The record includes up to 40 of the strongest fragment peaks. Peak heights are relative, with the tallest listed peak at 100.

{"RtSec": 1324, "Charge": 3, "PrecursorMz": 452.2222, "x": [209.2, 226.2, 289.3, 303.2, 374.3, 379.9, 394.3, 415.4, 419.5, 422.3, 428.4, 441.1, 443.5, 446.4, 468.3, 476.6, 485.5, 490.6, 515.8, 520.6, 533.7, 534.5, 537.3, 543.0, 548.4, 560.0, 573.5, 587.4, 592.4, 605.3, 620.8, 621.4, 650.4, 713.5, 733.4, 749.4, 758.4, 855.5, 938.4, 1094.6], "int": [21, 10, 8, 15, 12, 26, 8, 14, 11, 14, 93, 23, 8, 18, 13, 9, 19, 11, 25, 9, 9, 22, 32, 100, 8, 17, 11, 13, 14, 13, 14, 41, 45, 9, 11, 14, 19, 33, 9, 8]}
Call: NGVDNPHAQFQK
Assignment confidence: 0.99
Modifications: none | Chemical formula: C58H87N19O19 | Calculated mass: 1353.6426 Da | Mass error: +1.6 ppm | Share of listed intensity explained: 49%
Explained peaks:
543.0 → y9++
428.4 → y7++
621.4 → y5
855.5 → y7
379.9 → y6++
485.5 → y8++
758.4 → y6
446.4 → precursor-H2O+++
620.8 → y11++
592.4 → y10++
422.3 → y3
394.3 → b8-H2O++

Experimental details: Digestion was done with trypsin. The instrument was Orbitrap Fusion Lumos. Fragments were measured at unit resolution, so match them within 0.5 m/z.